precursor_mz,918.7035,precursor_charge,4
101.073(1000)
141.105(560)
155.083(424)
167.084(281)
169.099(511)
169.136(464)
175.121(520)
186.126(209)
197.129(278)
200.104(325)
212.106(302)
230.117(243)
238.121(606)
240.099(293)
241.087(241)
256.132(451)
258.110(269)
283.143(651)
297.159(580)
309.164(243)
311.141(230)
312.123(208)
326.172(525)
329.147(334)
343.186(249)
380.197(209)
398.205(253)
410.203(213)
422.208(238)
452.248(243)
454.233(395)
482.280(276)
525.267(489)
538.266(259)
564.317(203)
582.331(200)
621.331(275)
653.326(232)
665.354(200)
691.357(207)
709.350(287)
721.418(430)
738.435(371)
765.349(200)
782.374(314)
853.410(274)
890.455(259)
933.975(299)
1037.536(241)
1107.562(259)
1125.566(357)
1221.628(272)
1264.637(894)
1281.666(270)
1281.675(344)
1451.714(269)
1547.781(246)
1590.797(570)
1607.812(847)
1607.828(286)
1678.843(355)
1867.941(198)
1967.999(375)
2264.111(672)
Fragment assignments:
- y1 +R, 175.121
- y7, 738.435
- y12, 1281.666
- y16, 1607.812
- y17 +A, 1678.843
- y18++ +T, 890.455
- y19++ +S, 933.975
- y20 +T, 1967.999
- y23 +PAQ, 2264.111
- b4, 398.205
- b7 +SAP, 653.326
- y4-NH3, 482.280
- y7-NH3, 721.418
- y12-NH3, 1264.637
- y16-NH3, 1590.797
- y29-H2O++, 1451.714
- b2-H2O, 155.083
- b3-H2O, 283.143
- b4-H2O, 380.197
- b6-H2O, 538.266
- int PSA-H2O, 238.121
- int PSA, 256.132
- int PAQ, 297.159
- int PVE, 326.172
- int EQA, 329.147
- int PSAPV, 452.248
- int PVEQ, 454.233
- int PVEQA, 525.267
Best match: ATQPSAPVEQAQEAPAQTSTAPASAPSEETPAAPARR
Estimated probability: 0.90
Calculated monoisotopic mass: 3670.7823 Da
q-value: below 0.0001
Precursor neutral mass: 3670.785 Da
Residues the ladder does not order: A1-P4, S5-P7, V8-A14, P15-Q17, P22-A25, P26-T30, P31-R36

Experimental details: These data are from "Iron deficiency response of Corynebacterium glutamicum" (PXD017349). The sample was prepared from Corynebacterium glutamicum ATCC 13032. Sample details: strain: ATCC 13032; genotype: wild type; material: cells; medium: glucose minimal medium; time: late exponential phase; treatment: regular iron; dose: 36 µM iron. Proteolytic enzyme: trypsin. Instrument for these spectra: TripleTOF 6600.